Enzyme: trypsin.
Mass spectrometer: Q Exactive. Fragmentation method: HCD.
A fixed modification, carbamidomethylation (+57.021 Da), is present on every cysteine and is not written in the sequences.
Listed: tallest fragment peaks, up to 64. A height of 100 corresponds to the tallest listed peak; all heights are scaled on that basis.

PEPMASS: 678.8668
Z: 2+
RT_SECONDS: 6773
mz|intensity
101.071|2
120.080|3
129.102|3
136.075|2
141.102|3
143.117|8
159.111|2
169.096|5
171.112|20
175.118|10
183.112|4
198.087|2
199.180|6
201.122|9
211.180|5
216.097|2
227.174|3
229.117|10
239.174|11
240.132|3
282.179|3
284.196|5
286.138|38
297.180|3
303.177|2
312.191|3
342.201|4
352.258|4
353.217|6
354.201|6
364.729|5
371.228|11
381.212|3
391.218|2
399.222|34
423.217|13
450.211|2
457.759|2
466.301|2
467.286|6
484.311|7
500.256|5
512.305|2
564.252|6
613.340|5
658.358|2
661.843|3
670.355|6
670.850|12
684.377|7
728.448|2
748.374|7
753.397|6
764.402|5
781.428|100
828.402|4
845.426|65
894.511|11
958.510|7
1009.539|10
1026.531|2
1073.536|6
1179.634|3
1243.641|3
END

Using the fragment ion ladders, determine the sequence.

A neutral mass of 1355.719 Da follows from the precursor at m/z 678.8668 with charge 2+.

Start at 19.018 (water plus a proton) and follow the y series from the C-terminus:
y1 175.118: +156.100 = R
y2 303.177: +128.059 = Q
y3 450.211: +147.034 = M(+15.99)
y4 564.252: +114.041 = N
y6 748.374: +184.122 = a gap (could be A + L/I, in either order)
y7 845.426: +97.052 = P
y8 958.510: +113.084 = L/I
y9 1073.536: +115.026 = D
y11 1243.641: +170.105 = a gap (could be A + V, or G + L/I, in either order)
Step from the last y ion to MH+: 113.09 = L/I

b ladder, starting at 1.007 for a proton, read from the N-terminus:
b2 171.112: +170.105 = a gap (could be A + V, or G + L/I, in either order)
b3 284.196: +113.084 = L/I
b4 399.222: +115.026 = D
b5 512.305: +113.083 = L/I

Given the precursor mass, the b ion at 171.112 and the y ion at 1243.641 break bonds that are 57.02 apart: G

The steps fix LGLDLP[184.122]NM[+15.9949]QR, where a mass stands for residues that they leave open. L = Leu or Ile.

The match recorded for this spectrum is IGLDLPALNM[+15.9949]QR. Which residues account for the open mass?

AL weighs 184.121, for the gap of 184.122.
Peptide mass: 1355.723 Da (calculated).

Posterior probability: 0.99
Marked peaks: Q immonium (101.071), a2 (143.117), b2 (171.112), y1 (175.118), int. LPA (282.179), b3 (284.196), int. GLD (286.138), y2 (303.177), int. LDL (342.201), a4 (371.228), b4-H2O (381.212), y7-CH4SO²⁺ (391.218), b4 (399.222), y7²⁺ (423.217), y3 (450.211), a5 (484.311), y4-CH4SO (500.256), b5 (512.305), y4 (564.252), y5-CH4SO (613.340), precursor-NH3²⁺ (670.355), y6-CH4SO (684.377), y6 (748.374), y7-CH4SO (781.428), y7-NH3 (828.402), y7 (845.426), y8-CH4SO (894.511), y8 (958.510), y9-CH4SO (1009.539), y9 (1073.536), y11 (1243.641)